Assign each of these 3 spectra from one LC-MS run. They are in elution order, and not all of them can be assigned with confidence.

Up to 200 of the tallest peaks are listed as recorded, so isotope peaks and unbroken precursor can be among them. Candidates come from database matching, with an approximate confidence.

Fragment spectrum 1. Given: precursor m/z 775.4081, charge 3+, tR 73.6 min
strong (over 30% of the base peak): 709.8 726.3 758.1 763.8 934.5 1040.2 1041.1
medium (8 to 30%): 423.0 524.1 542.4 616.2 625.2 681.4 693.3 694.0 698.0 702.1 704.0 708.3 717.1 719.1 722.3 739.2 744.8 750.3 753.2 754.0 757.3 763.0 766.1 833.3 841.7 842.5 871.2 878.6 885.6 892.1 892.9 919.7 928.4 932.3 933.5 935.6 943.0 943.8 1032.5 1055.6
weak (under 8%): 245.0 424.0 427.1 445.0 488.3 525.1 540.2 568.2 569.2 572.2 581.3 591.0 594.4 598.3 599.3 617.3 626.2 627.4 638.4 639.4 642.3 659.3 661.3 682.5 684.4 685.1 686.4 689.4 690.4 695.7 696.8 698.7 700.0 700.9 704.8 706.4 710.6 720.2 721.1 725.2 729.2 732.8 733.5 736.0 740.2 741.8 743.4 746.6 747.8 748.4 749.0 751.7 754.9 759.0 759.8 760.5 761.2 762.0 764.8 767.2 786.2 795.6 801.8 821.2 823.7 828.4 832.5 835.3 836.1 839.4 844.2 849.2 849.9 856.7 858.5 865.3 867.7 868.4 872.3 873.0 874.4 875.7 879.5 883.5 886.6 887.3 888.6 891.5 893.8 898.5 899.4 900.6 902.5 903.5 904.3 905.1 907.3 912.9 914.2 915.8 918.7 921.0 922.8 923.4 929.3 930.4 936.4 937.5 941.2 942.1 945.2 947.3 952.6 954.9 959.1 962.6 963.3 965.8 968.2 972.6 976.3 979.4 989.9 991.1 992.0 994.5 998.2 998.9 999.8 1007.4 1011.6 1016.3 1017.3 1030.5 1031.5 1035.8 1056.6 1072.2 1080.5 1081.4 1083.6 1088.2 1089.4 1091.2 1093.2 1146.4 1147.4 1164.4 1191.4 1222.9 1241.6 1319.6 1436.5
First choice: unidentified
Precursor neutral mass: 2323.202 Da

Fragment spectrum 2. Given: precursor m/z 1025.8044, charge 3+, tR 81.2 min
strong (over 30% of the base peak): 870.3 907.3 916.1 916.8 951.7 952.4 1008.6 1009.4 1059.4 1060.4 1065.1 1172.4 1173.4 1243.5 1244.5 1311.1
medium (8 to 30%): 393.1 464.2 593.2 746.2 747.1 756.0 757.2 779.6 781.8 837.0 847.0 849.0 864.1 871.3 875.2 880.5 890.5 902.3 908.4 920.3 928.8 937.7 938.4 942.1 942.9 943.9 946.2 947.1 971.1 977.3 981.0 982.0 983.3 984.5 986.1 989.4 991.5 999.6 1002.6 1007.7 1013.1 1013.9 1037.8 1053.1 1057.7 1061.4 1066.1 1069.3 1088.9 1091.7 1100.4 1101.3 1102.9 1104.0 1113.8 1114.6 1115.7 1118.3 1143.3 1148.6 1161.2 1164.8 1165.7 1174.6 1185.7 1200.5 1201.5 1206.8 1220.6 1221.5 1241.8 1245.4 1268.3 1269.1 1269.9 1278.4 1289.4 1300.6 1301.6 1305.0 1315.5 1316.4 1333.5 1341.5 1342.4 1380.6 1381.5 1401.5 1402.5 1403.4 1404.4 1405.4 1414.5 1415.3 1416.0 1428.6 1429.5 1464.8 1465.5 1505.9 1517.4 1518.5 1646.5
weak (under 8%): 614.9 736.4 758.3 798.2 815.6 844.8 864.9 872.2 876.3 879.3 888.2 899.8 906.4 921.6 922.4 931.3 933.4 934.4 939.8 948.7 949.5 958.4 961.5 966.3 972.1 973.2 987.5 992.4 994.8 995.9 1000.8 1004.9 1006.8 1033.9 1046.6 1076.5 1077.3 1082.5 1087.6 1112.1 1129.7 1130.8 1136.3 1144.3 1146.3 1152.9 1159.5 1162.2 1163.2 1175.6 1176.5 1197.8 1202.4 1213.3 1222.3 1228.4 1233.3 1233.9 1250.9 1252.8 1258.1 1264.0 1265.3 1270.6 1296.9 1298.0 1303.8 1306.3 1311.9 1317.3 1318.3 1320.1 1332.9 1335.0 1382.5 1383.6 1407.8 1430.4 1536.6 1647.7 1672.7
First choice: MKEEEVEALLAGQEDSN(deam)GC(cam)INYEAFVK picked at isotope +1 - 85%; else something else - 15%
Intensity explained: 39%
Precursor neutral mass: 3074.391 Da (M+1 peak)
Fragment ions: y3+ (393.1), y4+ (464.2), y5+ (593.2), b6+ (746.2), b15++ (837.0), y7+ (870.3), y7+ M+1 (871.3), b7+ (875.2), b16++ (880.5), y16-H2O++ (907.3), y16++ (916.8), b8+ (946.2), b8+ M+1 (947.1), y17++ (951.7), y8+ (983.3), y18++ (1008.6), b9+ (1059.4), b9+ M+1 (1060.4), y19++ (1065.1), y20++ (1100.4), b20++ (1102.9), y9+ (1143.3), y9+ M+1 (1144.3), b10+ (1172.4), b10+ M+1 (1173.4), y10+ (1200.5), b11+ (1243.5), b11+ M+1 (1244.5), b12+ (1300.6), b12+ M+1 (1301.6), y11+ (1315.5), y11+ M+1 (1316.4), b24++ (1341.5), y12+ (1402.5), y12+ M+1 (1403.4), b13+ (1428.6), b13+ M+1 (1429.5), b26++ (1464.8), y14+ (1646.5), y14+ M+1 (1647.7), b15+ (1672.7)

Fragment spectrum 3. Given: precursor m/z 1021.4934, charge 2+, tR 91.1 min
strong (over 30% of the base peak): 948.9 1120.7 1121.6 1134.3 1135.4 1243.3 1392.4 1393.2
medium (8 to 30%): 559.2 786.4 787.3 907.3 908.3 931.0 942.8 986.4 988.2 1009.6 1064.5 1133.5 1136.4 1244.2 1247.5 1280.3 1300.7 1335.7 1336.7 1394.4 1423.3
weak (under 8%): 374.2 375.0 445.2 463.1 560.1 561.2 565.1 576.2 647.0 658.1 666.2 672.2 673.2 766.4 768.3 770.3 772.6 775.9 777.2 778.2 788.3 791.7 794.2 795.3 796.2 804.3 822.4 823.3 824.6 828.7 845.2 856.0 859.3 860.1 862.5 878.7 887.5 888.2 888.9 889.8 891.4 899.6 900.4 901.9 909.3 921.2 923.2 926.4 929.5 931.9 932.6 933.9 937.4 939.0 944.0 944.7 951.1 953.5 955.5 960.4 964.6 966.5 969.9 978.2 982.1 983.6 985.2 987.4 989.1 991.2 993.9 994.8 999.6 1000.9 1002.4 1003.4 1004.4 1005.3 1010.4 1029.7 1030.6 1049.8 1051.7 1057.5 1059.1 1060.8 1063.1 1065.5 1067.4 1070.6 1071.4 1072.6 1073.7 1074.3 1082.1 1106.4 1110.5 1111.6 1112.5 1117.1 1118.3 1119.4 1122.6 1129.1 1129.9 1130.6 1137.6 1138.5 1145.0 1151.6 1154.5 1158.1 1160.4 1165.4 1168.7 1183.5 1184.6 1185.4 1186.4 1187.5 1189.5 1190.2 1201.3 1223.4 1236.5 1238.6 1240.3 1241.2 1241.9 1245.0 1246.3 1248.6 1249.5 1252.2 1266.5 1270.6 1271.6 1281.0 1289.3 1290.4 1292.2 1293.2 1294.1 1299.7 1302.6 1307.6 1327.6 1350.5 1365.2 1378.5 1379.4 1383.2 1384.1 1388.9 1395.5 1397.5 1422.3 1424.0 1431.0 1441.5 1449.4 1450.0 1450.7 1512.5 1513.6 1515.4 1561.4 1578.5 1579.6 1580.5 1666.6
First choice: no confident match
Precursor neutral mass: 2040.972 Da

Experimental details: The proteins were cleaved with trypsin. Fragmentation | CID. Expect fragment mass errors of up to 0.5 m/z.